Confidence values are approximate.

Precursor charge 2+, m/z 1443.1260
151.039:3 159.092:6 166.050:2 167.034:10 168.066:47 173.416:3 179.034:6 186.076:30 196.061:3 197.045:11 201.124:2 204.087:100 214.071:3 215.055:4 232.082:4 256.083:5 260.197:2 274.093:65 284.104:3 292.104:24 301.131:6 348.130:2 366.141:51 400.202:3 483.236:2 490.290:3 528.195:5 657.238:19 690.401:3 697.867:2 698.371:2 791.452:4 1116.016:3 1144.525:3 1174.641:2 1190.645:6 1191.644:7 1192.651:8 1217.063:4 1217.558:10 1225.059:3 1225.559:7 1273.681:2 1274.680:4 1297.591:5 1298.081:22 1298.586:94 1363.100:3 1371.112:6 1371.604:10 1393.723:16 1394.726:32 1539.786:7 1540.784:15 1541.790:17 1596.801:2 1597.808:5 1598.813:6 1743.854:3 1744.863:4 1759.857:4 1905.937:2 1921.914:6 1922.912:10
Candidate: WN(HexNAc3Hex4Fuc1NeuAc1)VTSLETLK
Confidence: 0.90
PTMs: an N-glycan of composition HexNAc3Hex4Fuc1NeuAc1 on N2; From protein: Mesothelin (MSLN, Q13421); Protein positions: 387-396; Species: Homo sapiens; Precursor neutral mass: 2884.237 Da
Ions assigned: W immonium = 159.092; oxonium HexNAc-2H2O = 168.066; oxonium HexNAc-H2O = 186.076; int. VT = 201.124; oxonium HexNAc = 204.087; y2 = 260.197; oxonium NeuAc-H2O = 274.093; b2-NH3 = 284.104; oxonium NeuAc = 292.104; b2 = 301.131; oxonium HexHexNAc = 366.141; b3 = 400.202; b4-H2O = 483.236; y4 = 490.290; oxonium Hex2HexNAc = 528.195; oxonium HexHexNAcNeuAc = 657.238; y6 = 690.401; y7 = 791.452; Y0 = 1190.645; Y0 isotope = 1191.644; Y0 2nd isotope = 1192.651; Y1 = 1393.723; Y1+Fuc = 1539.786; Y2 = 1596.801

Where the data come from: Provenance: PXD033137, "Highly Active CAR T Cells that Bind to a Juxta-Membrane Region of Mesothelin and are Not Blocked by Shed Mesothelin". Species of origin: Homo sapiens. Recorded for this sample: extract: anti-MSLN affinity-purified shed MSLN, trypsin digest; fraction: fraction 5. Proteolysis: trypsin. Tandem mass spectra were obtained on Orbitrap Fusion.